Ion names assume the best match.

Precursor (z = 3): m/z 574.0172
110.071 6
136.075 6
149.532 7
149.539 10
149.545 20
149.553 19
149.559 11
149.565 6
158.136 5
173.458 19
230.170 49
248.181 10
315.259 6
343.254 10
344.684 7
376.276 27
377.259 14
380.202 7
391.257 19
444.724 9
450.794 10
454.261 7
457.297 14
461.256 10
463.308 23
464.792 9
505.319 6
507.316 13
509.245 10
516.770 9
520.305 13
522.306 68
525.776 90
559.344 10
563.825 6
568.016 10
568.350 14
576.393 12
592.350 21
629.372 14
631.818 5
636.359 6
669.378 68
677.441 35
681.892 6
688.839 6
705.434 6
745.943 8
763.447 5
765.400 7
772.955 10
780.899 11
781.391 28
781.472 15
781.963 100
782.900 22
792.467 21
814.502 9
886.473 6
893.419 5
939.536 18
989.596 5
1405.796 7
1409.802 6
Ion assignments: [(522.306, "b(5)(2+)"), (230.170, "intact tag"), (677.441, "y(4)"), (376.276, "y(1)"), (463.308, "y(2)"), (792.467, "y(5)"), (391.257, "b(3)(2+)"), (939.536, "y(6)"), (568.350, "precursor-H2O(3+)+i"), (629.372, "b(7)(2+)"), (576.393, "y(3)"), (568.016, "precursor-H2O(3+)"), (464.792, "b(4)(2+)"), (110.071, "H immonium"), (563.825, "b(6)-H2O(2+)")]
Peptide call: [TMT6plex]-K[TMT6plex]GHFDTLSK[TMT6plex] - firm
Elemental formula: C70[13C]12H133N16[15N]3O20
Calculated mass: 1719.0288 Da
Mass error: +0.6 ppm
Bond coverage: 6 of 8
Protein's organism: Homo sapiens

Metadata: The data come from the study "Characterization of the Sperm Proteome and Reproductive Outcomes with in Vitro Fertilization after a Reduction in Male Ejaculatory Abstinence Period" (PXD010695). The biological material was derived from Homo sapiens. Sperm proteins digested with trypsin; label-free LC-MS/MS proteomics and analysis of lysine modifications (trimethyl, butyryl, propionyl, malonyl). Conditions of this sample: material: sperm from semen; clinical group: normal. The peptides come from proteins digested with trypsin. Fragmentation was carried out by HCD, with Orbitrap Fusion as the instrument.